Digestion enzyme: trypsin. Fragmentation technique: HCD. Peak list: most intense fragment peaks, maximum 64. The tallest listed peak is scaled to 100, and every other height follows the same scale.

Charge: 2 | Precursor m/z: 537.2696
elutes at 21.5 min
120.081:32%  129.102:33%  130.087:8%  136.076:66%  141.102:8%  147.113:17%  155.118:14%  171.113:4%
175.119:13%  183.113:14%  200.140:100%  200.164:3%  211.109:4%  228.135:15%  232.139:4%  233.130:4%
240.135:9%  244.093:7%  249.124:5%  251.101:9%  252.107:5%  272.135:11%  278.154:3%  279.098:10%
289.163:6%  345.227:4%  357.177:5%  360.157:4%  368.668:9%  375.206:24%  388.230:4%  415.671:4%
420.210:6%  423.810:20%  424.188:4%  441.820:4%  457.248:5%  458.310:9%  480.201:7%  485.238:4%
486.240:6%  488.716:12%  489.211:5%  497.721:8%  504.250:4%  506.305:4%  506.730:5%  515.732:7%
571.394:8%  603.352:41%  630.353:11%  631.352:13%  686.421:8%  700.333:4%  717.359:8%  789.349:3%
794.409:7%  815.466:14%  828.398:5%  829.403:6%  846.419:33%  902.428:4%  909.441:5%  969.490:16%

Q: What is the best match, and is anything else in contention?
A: NLENVEPMK (almost certain)

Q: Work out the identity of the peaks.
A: [(200.140, "a2"), (129.102, "y1-H2O"), (375.206, "y3"), (147.113, "y1"), (228.135, "b2"), (717.359, "y6"), (130.087, "y1-NH3"), (486.240, "y4-H2O"), (828.398, "y7-H2O"), (357.177, "b3"), (211.109, "b2-NH3"), (504.250, "y4"), (700.333, "y6-NH3"), (278.154, "y2")]

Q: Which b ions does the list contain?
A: b2 and b3.

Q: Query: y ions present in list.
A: y1, y2, y3, y4 and y6.

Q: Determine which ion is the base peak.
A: m/z 200.140 is labelled a2, which refers to the first 2 residues (NL), charge 1+, minus CO.